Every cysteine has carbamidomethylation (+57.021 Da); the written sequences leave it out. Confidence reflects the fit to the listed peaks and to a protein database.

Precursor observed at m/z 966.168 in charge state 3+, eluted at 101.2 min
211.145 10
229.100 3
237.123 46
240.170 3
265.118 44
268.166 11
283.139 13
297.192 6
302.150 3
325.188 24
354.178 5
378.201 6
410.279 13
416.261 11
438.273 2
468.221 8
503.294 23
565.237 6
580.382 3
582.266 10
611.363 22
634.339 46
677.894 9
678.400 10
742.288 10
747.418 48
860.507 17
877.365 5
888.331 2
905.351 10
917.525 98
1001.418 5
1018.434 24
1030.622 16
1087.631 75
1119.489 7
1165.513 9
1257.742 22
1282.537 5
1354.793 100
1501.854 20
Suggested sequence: TYLPGQANNCYIFPGLGLGLIMSGAIR (prob. 99%)
PTMs: only the fixed ones
Monoisotopic mass: 2895.4775 Da
Intensity explained: 85%
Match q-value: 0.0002
Taxon: Arabidopsis thaliana
Order taken from the database: T1-Y2, P4-C10, G15-L16, G24-R27
What each peak is:
ion	m/z
int LP	211.145
a(2)	237.123
b(2)	265.118
int LPG	268.166
int PGQ	283.139
int FPG	302.150
int PGLG	325.188
int PGQA	354.178
b(3)	378.201
y(4)	416.261
int PGLGL	438.273
int PGQAN	468.221
y(5)	503.294
int PGQANN	582.266
y(6)	634.339
y(14)^2+	677.894
y(14)^2+ isotope	678.400
y(7)	747.418
y(8)	860.507
y(9)	917.525
y(10)	1030.622
y(11)	1087.631
b(10)	1119.489
y(13)	1257.742
b(11)	1282.537
y(14)	1354.793
y(15)	1501.854

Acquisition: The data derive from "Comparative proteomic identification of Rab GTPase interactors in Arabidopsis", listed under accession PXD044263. Organism(s): Arabidopsis thaliana. Digested with trypsin. The spectra were recorded on Q Exactive.